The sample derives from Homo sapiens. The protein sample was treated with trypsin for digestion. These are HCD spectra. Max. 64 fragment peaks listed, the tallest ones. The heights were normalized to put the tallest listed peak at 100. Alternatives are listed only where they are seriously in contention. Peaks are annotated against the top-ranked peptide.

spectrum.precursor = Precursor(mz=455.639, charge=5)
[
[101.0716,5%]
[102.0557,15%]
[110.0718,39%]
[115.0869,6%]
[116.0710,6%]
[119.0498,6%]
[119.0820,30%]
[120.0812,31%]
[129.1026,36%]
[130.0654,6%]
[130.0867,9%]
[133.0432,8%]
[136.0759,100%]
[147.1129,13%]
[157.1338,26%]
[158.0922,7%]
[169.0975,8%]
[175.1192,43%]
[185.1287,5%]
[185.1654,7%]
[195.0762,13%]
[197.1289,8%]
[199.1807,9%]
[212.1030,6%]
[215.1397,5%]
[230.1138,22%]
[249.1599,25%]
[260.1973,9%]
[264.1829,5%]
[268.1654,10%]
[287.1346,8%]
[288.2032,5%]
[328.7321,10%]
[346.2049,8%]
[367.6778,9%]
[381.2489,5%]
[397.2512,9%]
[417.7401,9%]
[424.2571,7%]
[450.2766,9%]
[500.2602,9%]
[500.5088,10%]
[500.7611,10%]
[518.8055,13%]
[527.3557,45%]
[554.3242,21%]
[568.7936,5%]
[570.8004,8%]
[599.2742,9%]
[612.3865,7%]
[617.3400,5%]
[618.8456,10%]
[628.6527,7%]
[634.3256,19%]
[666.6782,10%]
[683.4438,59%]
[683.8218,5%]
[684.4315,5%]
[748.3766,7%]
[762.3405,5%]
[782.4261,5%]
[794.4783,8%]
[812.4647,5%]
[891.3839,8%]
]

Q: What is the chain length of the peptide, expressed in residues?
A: A total of 18 residues.

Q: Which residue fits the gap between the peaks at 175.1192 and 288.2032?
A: The distance between the peaks is 113.0840, which fits the residue mass of leucine or isoleucine (L/I), 113.0841.

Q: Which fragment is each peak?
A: 175.1192 -> y1 +R | 288.2032 -> y2 +I | 328.7321 -> y5^2 +RVL | 450.2766 -> y7^2 +QD | 518.8055 -> y8^2 +H | 346.2049 -> y8^3 | 554.3242 -> y9^2 +A | 618.8456 -> y10^2 +E | 634.3256 -> y15^3 | 666.6782 -> y16^3 +P | 617.3400 -> b5 | 158.0922 -> y1-17 | 249.1599 -> a2 | 762.3405 -> internal-PSREEY | 101.0716 -> imm. Q | 102.0557 -> imm. E | 110.0718 -> imm. H | 136.0759 -> imm. Y

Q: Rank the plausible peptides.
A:
1. IYPSREEYEAHQDRVLIR: 99%